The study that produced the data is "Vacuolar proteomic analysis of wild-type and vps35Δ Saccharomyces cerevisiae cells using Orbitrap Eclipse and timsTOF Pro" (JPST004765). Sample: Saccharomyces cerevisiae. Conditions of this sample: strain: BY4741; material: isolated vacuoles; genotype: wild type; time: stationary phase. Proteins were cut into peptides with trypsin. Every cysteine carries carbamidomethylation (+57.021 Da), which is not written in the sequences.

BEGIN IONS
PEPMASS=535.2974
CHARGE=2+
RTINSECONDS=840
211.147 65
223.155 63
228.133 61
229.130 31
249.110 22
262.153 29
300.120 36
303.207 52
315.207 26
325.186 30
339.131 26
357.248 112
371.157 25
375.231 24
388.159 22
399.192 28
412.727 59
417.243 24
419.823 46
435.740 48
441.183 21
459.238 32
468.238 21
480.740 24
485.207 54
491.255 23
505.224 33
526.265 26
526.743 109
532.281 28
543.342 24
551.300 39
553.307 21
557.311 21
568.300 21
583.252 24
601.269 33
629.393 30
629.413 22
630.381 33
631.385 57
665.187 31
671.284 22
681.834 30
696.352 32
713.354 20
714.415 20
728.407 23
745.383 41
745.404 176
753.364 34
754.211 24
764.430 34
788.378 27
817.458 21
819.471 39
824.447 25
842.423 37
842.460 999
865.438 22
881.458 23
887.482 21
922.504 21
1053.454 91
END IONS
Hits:
1. NLPDSVSPIK: secure
PTMs: none; Formula: C47H80N12O16; Calculated mass: 1068.5815 Da; Matched intensity: 47%; Bond coverage: 5 of 9; Precursor neutral mass: 1068.580 Da
Peaks accounted for: 228.133 b2; 300.120 internal PDS; 325.186 b3; 357.248 y3; 412.727 y8-H2O^2; 543.342 y5; 630.381 y6; 713.354 b7; 745.404 y7; 824.447 y8-H2O; 842.460 y8